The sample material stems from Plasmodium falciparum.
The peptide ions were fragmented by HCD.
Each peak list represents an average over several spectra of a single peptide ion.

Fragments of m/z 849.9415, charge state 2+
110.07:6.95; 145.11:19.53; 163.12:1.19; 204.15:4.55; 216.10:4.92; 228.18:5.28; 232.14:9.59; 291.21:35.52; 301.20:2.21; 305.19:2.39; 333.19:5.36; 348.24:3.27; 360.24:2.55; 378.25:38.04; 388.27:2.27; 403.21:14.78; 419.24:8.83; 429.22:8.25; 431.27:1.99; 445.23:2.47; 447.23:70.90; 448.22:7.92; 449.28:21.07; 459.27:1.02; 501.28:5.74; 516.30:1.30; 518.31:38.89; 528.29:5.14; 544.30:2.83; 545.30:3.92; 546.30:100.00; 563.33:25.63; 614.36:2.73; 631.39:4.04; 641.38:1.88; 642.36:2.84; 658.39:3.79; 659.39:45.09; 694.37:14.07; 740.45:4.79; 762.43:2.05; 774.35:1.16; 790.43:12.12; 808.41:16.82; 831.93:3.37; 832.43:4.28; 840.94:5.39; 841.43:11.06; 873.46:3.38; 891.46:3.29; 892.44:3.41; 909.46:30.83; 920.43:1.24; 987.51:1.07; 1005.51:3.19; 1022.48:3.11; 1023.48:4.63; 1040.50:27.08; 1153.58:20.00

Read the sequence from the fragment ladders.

A neutral mass of 1697.868 Da follows from the precursor at m/z 849.9415 with charge 2+.

Beginning at water plus a proton (19.018), read the y ions from the C-terminus:
y1 291.21: +272.19 = K(+144.10)
y2 378.25: +87.04 = S
y3 449.28: +71.03 = A
y4 563.33: +114.05 = N
y5 694.37: +131.04 = M
y6 808.41: +114.04 = N
y7 909.46: +101.05 = T
y8 1040.50: +131.04 = M
y9 1153.58: +113.08 = L/I
Subtract the last y ion from the whole peptide (MH+): 545.30 = an unassigned stretch

Series: b; read from: N-terminus; start: a proton (1.007):
b1 232.14: +231.13 = S with the terminal +144.10
b2 333.19: +101.05 = T
b3 447.23: +114.04 = N
b4 546.30: +99.07 = V
b5 659.39: +113.09 = L/I
b6 790.43: +131.04 = M
b8 1005.51: +215.08 = a gap, perhaps N + T, or Q + S

Spectrum assigned to [+144.1021]-STNVLMTNMNASK[+144.1021] (calc. 1697.868 Da). Telling L from I takes more than these masses.

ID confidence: 0.99
Fragment ions: 145.11 = intact tag | 204.15 = a1 | 216.10 = internal TN | 232.14 = b1 | 291.21 = y1 | 305.19 = a2 | 333.19 = b2 | 360.24 = y2-18 | 378.25 = y2 | 419.24 = a3 | 429.22 = b3-18 | 431.27 = y3-18 | 447.23 = b3 | 449.28 = y3 | 518.31 = a4 | 528.29 = b4-18 | 546.30 = b4 | 563.33 = y4 | 631.39 = a5 | 641.38 = b5-18 | 642.36 = b5-17 | 659.39 = b5 | 694.37 = y5 | 762.43 = a6 | 790.43 = b6 | 808.41 = y6 | 840.94 = precursor-18^2 | 841.43 = precursor-17^2 | 873.46 = b7-18 | 892.44 = y7-17 | 909.46 = y7 | 987.51 = b8-18 | 1005.51 = b8 | 1022.48 = y8-18 | 1023.48 = y8-17 | 1040.50 = y8 | 1153.58 = y9